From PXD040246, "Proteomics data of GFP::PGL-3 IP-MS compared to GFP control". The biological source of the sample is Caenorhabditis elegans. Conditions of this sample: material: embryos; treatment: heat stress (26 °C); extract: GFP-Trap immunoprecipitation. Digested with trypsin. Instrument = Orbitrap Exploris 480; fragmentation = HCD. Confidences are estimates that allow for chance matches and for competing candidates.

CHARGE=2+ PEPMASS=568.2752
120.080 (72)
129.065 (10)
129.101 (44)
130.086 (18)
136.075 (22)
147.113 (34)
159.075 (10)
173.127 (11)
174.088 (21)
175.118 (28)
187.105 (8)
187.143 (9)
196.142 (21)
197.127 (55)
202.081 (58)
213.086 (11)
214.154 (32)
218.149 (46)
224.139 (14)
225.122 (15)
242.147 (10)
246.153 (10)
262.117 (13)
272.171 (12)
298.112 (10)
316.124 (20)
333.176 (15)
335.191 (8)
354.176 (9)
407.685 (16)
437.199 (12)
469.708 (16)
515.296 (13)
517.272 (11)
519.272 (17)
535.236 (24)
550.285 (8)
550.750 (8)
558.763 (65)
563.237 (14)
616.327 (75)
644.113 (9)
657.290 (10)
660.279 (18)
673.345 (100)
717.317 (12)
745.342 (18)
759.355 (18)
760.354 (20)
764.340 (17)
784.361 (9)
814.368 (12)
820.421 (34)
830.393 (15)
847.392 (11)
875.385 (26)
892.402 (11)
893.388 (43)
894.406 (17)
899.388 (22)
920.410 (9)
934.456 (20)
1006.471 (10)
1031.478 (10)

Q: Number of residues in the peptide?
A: The peptide is 11 residues long.

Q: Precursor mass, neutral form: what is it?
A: 1134.536 Da, found by subtracting 1.00728 from the m/z and multiplying the difference by 2.

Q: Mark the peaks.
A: 120.080 is immonium F | 129.101 is y1-H2O | 130.086 is y1-NH3 | 147.113 is y1 | 174.088 is a2 | 202.081 is b2 | 298.112 is b3-H2O | 316.124 is b3 | 335.191 is y3 | 519.272 is y5 | 616.327 is y6 | 673.345 is y7 | 820.421 is y8 | 934.456 is y9

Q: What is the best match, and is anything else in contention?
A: NSNFGPPSTSK, probability 99%

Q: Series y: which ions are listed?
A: y1, y3, y5, y6, y7, y8 and y9.

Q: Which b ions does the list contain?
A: b2 and b3.

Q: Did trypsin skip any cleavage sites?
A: Missed cleavages: none.